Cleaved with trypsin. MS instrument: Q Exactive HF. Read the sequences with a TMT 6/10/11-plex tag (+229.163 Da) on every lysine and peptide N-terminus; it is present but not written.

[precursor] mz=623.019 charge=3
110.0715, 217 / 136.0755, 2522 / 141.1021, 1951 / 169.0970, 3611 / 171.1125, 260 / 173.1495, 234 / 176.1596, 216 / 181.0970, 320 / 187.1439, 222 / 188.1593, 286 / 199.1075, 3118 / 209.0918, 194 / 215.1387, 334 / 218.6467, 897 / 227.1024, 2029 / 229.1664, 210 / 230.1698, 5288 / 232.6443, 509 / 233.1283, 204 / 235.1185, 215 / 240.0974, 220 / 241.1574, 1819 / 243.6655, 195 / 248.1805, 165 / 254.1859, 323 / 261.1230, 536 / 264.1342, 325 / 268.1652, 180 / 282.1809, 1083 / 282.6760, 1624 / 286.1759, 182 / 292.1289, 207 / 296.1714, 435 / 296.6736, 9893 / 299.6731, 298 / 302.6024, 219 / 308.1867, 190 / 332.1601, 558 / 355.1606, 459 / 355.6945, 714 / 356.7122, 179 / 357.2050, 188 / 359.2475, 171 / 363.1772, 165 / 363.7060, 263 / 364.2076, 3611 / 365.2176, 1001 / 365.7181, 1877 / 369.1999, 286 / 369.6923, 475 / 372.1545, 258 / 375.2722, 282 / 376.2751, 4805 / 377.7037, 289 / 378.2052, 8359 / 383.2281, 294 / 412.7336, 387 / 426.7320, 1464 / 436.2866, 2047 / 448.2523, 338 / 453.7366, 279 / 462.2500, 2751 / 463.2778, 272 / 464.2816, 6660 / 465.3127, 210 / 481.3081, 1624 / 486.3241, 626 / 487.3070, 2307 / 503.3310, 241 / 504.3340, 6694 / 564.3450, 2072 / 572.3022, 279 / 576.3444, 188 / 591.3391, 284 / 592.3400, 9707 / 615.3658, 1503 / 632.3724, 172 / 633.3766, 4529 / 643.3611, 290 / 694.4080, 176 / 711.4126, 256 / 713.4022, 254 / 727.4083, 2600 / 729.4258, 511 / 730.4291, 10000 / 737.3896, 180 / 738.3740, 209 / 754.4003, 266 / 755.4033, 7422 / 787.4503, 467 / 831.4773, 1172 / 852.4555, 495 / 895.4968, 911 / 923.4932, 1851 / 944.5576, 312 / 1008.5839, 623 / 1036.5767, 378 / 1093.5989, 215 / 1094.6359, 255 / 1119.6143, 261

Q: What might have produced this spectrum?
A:
1. PHQYPALTPEQK | almost certain, 99%

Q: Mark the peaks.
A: 110.0715 is H immonium; 136.0755 is Y immonium; 141.1021 is internal-PA-CO; 169.0970 is internal-PA; 171.1125 is internal-TP-CO; 181.0970 is internal-TP-H2O; 187.1439 is internal-LT-CO; 199.1075 is internal-TP; 209.0918 is internal-PE-H2O; 215.1387 is internal-LT; 227.1024 is internal-PE; 230.1698 is whole tag; 232.6443 is b_2^2+; 233.1283 is internal-YP-CO; 261.1230 is internal-YP; 264.1342 is internal-QY-CO; 268.1652 is internal-ALT-H2O; 282.1809 is internal-PAL; 286.1759 is internal-ALT; 292.1289 is internal-QY; 296.6736 is b_3^2+; 308.1867 is y_3-H2O^2+; 332.1601 is internal-YPA; 355.1606 is internal-PEQ; 356.7122 is y_4-H2O^2+; 357.2050 is y_4-NH3^2+; 359.2475 is y_1-NH3; 365.7181 is y_4^2+; 369.1999 is b_4-H2O^2+; 369.6923 is b_4-NH3^2+; 376.2751 is y_1; 378.2052 is b_4^2+; 383.2281 is internal-PALT; 426.7320 is b_5^2+; 436.2866 is a_2; 453.7366 is b_6-NH3^2+; 462.2500 is b_6^2+; 464.2816 is b_2; 486.3241 is y_2-H2O; 487.3070 is y_2-NH3; 504.3340 is y_2; 564.3450 is a_3; 592.3400 is b_3; 615.3658 is y_3-H2O; 633.3766 is y_3; 713.4022 is y_4-NH3; 727.4083 is a_4; 730.4291 is y_4; 737.3896 is b_4-H2O; 738.3740 is b_4-NH3; 755.4033 is b_4; 831.4773 is y_5; 852.4555 is b_5; 895.4968 is a_6; 923.4932 is b_6; 944.5576 is y_6; 1008.5839 is a_7; 1036.5767 is b_7; 1094.6359 is y_8-H2O; 1119.6143 is b_8-H2O

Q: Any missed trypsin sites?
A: It has none.

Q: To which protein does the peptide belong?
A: Fructose-bisphosphate aldolase (ALDOA, A0A3Q2L254), residues 46 to 57.